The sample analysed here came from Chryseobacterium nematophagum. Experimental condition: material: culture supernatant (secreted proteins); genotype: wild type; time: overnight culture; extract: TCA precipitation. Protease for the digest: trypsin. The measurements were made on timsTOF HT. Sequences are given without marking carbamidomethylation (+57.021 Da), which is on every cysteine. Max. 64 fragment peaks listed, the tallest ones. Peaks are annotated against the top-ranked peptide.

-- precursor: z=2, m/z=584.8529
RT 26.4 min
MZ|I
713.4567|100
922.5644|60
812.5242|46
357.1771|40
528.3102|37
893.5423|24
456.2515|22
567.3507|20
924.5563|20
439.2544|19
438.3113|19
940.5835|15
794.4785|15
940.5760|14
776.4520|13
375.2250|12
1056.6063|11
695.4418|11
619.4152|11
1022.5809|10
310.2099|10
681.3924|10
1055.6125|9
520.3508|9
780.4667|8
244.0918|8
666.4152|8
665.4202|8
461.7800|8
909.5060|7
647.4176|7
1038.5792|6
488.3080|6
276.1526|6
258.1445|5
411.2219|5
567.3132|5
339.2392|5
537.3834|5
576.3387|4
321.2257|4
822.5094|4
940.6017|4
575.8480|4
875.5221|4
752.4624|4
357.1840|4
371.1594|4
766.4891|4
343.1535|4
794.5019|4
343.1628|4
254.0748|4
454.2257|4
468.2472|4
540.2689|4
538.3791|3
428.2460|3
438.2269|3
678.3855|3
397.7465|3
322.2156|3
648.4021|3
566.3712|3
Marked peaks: y2 (276.1526); y3 (375.2250); y4 (488.3080); y6 (713.4567); y7 (812.5242); y8 (940.5835); y9 (1055.6125); y9^2 (528.3102); b3 (357.1771); b4 (456.2515); b6 (681.3924); b7 (794.4785); b7^2 (397.7465); b8 (893.5423); b9 (1022.5809); y2-18 (258.1445); y5-18 (567.3507); y6-18 (695.4418); y8-18 (922.5644); y9-17 (1038.5792); b5-17 (567.3132); parent-18^2 (575.8480); parent-17^2 (576.3387); int DQ (244.0918); int KPL (339.2392); int DQV (343.1628); int VKPL (438.3113); int PLVE (439.2544)
Likeliest peptide: LDQVKPLVEK (prob. 0.99)
Mods: none
Elemental formula: C53H93N13O16
Matched intensity: 70%
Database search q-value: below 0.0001